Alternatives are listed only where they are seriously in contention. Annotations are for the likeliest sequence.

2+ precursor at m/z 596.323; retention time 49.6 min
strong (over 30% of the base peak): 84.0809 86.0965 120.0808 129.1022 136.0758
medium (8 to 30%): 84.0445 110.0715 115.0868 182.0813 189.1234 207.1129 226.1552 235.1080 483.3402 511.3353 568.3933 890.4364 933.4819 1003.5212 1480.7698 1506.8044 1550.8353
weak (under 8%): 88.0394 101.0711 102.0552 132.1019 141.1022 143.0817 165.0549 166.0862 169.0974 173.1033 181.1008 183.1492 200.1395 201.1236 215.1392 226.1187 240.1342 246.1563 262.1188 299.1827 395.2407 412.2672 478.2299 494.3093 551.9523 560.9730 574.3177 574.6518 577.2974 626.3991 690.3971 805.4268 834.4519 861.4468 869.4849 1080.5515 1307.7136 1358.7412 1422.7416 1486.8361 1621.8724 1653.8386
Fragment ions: {"y2": 189.1234, "b2": 143.0817, "b9": 890.4364, "b10": 1003.5212, "y6-H2O": 626.3991, "a2": 115.0868, "Imm-K-NH3": 84.0809, "Imm-L/I": 86.0965, "Imm-D": 88.0394, "Imm-F": 120.0808}
Candidates, best first:
- AAFNSGKVDIVA (85%)
- none of these (15%)
Mods: none
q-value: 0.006
Organism: Homo sapiens
Order not fixed by the main ion series: F3-D9, V11-A12
Likely also present: YAKDVKFGADARALM(ox)L (3+, m/z 595.65): y1 132.1019, b2 235.1080, b4 478.2299, b5 577.2974, y6 690.3971, y7 805.4268, y9 933.4819, y10 1080.5515, y12 1307.7136, y13 1422.7416, b14 1506.8044, y14 1550.8353, y15 1621.8724, b15 1653.8386

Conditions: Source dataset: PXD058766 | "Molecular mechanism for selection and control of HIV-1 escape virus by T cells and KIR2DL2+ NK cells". Species in the dataset: Homo sapiens and Human immunodeficiency virus 1. The sample: strain: CD4.221-C*12:02; material: B lymphoblastoid cells; treatment: HIV-1 NL4-3 PolV472A infection; genotype: virus Pol V472A mutant; time: 3 days post infection; extract: HLA class I peptides (W6/32 immunoprecipitation); fraction: even fraction pool. Protease: none. Run on Q Exactive HF.